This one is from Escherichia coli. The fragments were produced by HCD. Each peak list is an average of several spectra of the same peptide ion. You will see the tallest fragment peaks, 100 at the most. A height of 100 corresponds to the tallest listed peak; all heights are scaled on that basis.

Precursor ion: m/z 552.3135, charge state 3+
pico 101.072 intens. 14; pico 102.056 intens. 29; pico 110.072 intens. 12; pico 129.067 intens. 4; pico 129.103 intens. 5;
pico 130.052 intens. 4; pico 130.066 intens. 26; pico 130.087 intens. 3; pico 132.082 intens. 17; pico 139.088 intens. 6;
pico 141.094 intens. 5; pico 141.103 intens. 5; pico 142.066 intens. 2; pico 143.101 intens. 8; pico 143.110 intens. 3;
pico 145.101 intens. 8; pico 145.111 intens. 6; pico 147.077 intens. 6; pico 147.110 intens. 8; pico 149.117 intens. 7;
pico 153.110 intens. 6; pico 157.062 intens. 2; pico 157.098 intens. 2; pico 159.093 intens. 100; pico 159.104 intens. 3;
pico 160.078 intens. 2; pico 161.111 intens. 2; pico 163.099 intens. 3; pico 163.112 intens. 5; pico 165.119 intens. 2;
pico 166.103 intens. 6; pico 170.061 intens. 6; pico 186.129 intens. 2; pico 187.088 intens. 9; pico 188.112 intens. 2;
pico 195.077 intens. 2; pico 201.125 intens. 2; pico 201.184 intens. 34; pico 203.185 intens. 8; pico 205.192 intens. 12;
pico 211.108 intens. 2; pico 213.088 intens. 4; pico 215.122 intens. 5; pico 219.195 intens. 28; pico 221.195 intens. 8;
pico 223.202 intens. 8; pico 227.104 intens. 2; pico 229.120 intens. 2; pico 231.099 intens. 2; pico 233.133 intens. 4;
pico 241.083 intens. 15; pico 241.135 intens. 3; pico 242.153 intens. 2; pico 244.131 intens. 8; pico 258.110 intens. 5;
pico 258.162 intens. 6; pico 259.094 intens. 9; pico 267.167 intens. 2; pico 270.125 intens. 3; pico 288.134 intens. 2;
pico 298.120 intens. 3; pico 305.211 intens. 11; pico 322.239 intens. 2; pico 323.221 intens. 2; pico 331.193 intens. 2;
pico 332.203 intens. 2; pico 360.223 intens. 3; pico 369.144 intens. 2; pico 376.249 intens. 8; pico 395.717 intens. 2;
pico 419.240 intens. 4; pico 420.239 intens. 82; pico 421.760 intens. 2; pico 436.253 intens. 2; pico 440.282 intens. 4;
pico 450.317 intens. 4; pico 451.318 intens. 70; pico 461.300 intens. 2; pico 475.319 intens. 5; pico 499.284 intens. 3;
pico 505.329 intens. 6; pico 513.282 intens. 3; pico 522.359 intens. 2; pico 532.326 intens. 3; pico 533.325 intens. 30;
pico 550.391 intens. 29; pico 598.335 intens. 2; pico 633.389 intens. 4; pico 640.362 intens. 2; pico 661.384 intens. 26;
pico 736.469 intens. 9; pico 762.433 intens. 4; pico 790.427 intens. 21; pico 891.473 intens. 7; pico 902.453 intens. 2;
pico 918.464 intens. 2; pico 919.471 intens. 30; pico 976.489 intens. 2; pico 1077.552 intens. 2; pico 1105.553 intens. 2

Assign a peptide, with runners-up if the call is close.
(+304.21)-DIQEEWVK(+304.21) (99%)

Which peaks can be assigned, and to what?
159.093 [imm. W], 420.239 [b1], 451.318 [y1], 533.325 [b2], 919.471 [b5], 102.056 [imm. E], 550.391 [y2], 661.384 [b3], 790.427 [b4], 241.083 [int(EE-H2O)], 101.072 [imm. Q], 305.211 [whole tag], 736.469 [y3], 259.094 [int(EE)], 891.473 [a5], 505.329 [a2], 258.110 [int(QE)], 762.433 [a4], 633.389 [a3], 360.223 [y3-NH3^2+], 902.453 [b5-NH3], 1077.552 [a6], 1105.553 [b6], 231.099 [int(EE-CO)], 242.153 [int(IQ)]

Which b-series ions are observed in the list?
b1, b2, b3, b4, b5 and b6.